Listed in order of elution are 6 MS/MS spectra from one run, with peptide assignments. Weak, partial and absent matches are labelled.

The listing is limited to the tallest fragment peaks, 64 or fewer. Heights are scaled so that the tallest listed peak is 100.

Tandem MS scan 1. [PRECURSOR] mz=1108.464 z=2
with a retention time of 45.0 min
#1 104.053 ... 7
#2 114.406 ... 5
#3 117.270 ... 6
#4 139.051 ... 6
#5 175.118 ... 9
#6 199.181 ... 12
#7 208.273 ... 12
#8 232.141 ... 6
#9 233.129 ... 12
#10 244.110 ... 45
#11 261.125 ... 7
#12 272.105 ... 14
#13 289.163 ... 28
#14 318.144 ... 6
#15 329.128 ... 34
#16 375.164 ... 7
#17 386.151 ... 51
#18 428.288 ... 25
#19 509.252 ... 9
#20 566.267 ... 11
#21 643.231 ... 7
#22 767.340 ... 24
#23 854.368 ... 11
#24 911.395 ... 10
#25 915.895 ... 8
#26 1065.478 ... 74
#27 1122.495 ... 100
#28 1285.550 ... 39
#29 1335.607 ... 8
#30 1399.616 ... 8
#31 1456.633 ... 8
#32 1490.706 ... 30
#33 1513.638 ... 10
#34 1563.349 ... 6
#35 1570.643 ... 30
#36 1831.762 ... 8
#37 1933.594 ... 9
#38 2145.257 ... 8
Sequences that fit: {"[+26.0157]-NMGGPYGGGNYGPGGSGGSGGYGGR": "90%"}
Mods: an acetaldehyde adduct on the N-terminus; Bond coverage: 18 of 24; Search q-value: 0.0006
Marked peaks: 104.053 = Imm-M, 175.118 = y1, 232.141 = y2, 233.129 = internal-PY-CO, 244.110 = a2, 261.125 = internal-PY, 272.105 = b2, 289.163 = y3, 318.144 = internal-GPY, 329.128 = b3, 375.164 = internal-GGPY, 386.151 = b4, 509.252 = y5, 566.267 = y6, 767.340 = y9, 854.368 = y10, 911.395 = y11, 915.895 = y21 2+, 1065.478 = y13, 1122.495 = y14, 1285.550 = y15, 1399.616 = y16, 1456.633 = y17, 1513.638 = y18, 1570.643 = y19

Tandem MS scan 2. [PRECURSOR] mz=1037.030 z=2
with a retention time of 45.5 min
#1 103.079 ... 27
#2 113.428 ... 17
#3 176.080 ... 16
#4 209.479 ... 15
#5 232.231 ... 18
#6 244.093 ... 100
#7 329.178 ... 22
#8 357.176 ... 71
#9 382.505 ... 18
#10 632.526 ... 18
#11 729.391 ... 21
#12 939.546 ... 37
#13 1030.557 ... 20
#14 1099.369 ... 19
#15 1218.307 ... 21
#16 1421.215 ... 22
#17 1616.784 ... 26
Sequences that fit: {"GDALVAGGIC[+57.0215]QTSIYKYQK selected as M+1": "90%"}
Mods: carbamidomethylation on C10; Chemical formula: C91H146N24O29S; Bond coverage: 4 of 18; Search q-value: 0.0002
Marked peaks: 244.093 = b3, 357.176 = b4, 729.391 = y5, 1030.557 = y8

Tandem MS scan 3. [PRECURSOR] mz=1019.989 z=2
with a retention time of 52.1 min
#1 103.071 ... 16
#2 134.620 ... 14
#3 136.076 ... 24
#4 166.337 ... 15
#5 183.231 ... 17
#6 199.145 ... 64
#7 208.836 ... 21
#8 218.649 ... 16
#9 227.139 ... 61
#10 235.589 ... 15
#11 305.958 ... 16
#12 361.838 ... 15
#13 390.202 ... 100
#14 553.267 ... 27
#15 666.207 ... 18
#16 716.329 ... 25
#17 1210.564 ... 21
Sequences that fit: {"[+26.0157]-SLYYYIQQDTKGDYQK": "40%", "something else": "60%"}
Marked peaks: 136.076 = Imm-Y, 199.145 = a2, 227.139 = b2, 390.202 = b3, 553.267 = b4, 716.329 = b5, 1210.564 = y10

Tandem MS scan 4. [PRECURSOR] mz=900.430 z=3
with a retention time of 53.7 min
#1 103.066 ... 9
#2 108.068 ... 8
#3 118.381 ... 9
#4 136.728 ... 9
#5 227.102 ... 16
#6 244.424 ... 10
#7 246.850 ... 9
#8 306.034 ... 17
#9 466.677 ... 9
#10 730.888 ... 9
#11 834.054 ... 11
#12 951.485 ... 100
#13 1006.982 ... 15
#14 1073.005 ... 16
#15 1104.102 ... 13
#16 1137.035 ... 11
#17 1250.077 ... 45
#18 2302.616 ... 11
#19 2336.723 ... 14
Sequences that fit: {"QAPEENQPTNESLQEEWIPFRR selected as M+1": "35%", "Q[+0.9840]APEENQPTNESLQEEWIPFRR": "15%", "QAPEEN[+0.9840]QPTNESLQEEWIPFRR": "10%", "something else": "40%"}
A deamidated peptide is hard to tell from a heavier isotope of the unmodified one.
Marked peaks for the first candidate: 227.102 = internal-PE, 730.888 = y11 2+, 951.485 = y15 2+, 1006.982 = y16-NH3 2+, 1137.035 = y18 2+, 1250.077 = y20 2+

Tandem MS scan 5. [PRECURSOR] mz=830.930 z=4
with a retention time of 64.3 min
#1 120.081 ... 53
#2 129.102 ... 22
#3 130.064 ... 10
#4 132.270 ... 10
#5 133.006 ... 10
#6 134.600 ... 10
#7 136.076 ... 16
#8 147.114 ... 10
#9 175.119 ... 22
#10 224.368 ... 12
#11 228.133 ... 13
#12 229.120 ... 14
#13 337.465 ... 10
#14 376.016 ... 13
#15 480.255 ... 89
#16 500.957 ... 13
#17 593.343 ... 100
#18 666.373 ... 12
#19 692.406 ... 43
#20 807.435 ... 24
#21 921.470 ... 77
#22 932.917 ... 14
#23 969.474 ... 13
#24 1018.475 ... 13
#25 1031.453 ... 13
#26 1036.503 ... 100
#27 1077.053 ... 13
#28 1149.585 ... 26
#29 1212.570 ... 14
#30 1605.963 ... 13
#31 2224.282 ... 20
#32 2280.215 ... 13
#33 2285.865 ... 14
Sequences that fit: {"EALEKLQLNIVEMKDENATLDGGDVLFTGR selected as M+2": "70%", "EALEKLQLNIVEMKDEN[+0.9840]ATLDGGDVLFTGR selected as M+1": "10%", "EALEKLQLN[+0.9840]IVEMKDENATLDGGDVLFTGR selected as M+1": "10%", "something else": "10%"}
A deamidated peptide is hard to tell from a heavier isotope of the unmodified one.
Marked peaks for the first candidate: 120.081 = Imm-F, 175.119 = y1, 228.133 = internal-LN, 229.120 = internal-VE, 480.255 = y4, 593.343 = y5, 692.406 = y6, 807.435 = y7, 921.470 = y9, 1036.503 = y10, 1149.585 = y11

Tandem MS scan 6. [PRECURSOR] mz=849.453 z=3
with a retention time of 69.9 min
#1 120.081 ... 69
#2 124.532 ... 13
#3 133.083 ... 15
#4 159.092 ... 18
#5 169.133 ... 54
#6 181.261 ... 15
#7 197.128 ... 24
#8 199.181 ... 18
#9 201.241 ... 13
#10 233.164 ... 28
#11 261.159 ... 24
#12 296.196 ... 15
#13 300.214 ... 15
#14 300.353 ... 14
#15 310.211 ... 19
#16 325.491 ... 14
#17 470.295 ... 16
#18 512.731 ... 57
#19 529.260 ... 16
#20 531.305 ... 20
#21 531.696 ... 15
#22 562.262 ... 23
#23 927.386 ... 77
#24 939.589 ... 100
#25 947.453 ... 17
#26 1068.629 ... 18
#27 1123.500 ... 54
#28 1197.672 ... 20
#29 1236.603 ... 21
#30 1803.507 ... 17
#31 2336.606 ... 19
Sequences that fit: {"AWRDPD[+57.0215]EPVLLEEPVVLALAEK": "15%", "AWRDPDE[+57.0215]PVLLEEPVVLALAEK": "10%", "[+57.0215]-AWRDPDEPVLLEEPVVLALAEK": "5%", "something else": "70%"}
Same sequence; the site is what is uncertain.
Marked peaks for the first candidate: 159.092 = Imm-W, 169.133 = internal-PV-CO, 197.128 = internal-PV, 296.196 = internal-PVV, 310.211 = internal-PVL, 470.295 = y9 2+, 512.731 = b8 2+, 529.260 = b4, 531.305 = y5, 562.262 = b9 2+, 927.386 = b7, 939.589 = y9, 1068.629 = y10, 1123.500 = b9, 1197.672 = y11, 1236.603 = b10

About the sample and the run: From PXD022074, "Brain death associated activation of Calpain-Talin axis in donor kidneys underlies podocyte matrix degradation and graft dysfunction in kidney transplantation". Taxonomy: Homo sapiens. Sample conditions: run type: fraction series; material: kidney cortex biopsy, pooled; fraction: gel slice 16. The proteins underwent trypsin digestion. Instrument of acquisition: Q Exactive HF.